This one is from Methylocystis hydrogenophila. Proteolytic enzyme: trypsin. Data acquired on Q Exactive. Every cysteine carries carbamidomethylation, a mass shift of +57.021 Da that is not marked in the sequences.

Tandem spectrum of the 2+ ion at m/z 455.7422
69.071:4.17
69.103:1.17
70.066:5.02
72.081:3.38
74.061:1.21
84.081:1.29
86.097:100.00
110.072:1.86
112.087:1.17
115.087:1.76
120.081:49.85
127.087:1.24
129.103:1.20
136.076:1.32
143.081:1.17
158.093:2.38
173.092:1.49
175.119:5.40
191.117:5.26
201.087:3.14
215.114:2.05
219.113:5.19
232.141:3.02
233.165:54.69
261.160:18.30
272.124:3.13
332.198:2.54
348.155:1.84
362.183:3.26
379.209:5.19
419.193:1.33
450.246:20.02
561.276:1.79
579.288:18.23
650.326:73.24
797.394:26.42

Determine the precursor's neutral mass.
909.470 Da; that is (m/z − 1.00728) times 2.

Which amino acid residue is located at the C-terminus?
Arginine, i.e. R.

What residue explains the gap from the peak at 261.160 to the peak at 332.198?
Gap 71.038: alanine (A), residue mass 71.037.

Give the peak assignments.
175.119 [y1], 232.141 [y2], 379.209 [y3], 450.246 [y4], 579.288 [y5], 650.326 [y6], 797.394 [y7], 261.160 [b2], 332.198 [b3], 158.093 [y1-NH3], 215.114 [y2-NH3], 362.183 [y3-NH3], 561.276 [y5-H2O], 233.165 [a2], 173.092 [internal-AE-CO], 191.117 [internal-FA-CO], 201.087 [internal-AE], 219.113 [internal-FA], 272.124 [internal-AEA], 348.155 [internal-FAE], 419.193 [internal-FAEA], 86.097 [imm. L/I], 112.087 [imm. R-NH3], 120.081 [imm. F]

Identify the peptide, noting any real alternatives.
IFAEAFGR, 99%

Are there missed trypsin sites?
No missed cleavages.